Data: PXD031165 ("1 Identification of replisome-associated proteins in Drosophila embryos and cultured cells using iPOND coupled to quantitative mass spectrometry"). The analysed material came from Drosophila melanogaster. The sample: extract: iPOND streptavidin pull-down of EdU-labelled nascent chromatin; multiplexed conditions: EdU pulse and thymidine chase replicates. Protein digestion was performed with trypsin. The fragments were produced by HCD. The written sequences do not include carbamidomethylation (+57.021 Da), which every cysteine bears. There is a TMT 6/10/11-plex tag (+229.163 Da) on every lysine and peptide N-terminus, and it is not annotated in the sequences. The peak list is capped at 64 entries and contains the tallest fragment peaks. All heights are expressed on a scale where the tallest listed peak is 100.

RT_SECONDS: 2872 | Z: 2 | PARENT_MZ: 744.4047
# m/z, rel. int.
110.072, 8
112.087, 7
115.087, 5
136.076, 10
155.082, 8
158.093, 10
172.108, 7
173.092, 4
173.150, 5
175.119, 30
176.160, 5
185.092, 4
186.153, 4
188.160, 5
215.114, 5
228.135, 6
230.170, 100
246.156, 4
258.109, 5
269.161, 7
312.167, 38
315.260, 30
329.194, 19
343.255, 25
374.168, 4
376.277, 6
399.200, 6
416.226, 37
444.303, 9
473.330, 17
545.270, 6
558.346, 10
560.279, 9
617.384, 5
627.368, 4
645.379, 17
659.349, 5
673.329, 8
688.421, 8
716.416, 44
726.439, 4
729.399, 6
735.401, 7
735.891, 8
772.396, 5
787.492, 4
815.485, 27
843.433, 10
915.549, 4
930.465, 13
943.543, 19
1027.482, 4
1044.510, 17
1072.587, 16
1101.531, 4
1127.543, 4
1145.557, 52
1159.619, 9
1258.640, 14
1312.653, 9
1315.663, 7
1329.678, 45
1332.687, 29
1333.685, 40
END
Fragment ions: 175.119 y1 +R, 329.194 y3 +PG, 416.226 y4 +S, 545.270 y5 +E, 673.329 y6 +Q, 772.396 y7 +V, 843.433 y8 +A, 930.465 y9 +S, 1044.510 y10 +N, 1145.557 y11 +T, 343.255 b1 +I, 444.303 b2 +T, 558.346 b3 +N, 645.379 b4 +S, 716.416 b5 +A, 815.485 b6 +V, 943.543 b7 +Q, 1072.587 b8 +E, 1159.619 b9 +S, 158.093 y1-NH3, 215.114 y2-NH3, 312.167 y3-NH3, 399.200 y4-NH3, 1027.482 y10-NH3, 1127.543 y11-H2O, 627.368 b4-H2O, 315.260 a1, 617.384 a4, 688.421 a5, 787.492 a6, 915.549 a7, 735.401 p-H2O++, 735.891 p-NH3++, 155.082 int(PG), 185.092 int(SP), 228.135 int(VQ), 258.109 int(QE), 374.168 int(TNSA), 112.087 Imm-R-NH3, 230.170 whole tag
Top hit: ITNSAVQESPGR (confidence 0.99)
Molecular formula: C59[13C]4H107N18[15N]O22; Theoretical neutral mass: 1486.7943 Da; Precursor mass error: +0.4 ppm; Matched intensity: 71%; Backbone bonds with an ion: 10 of 11; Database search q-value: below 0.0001; Precursor neutral mass: 1486.795 Da; Order not shown by the fragments: P10-G11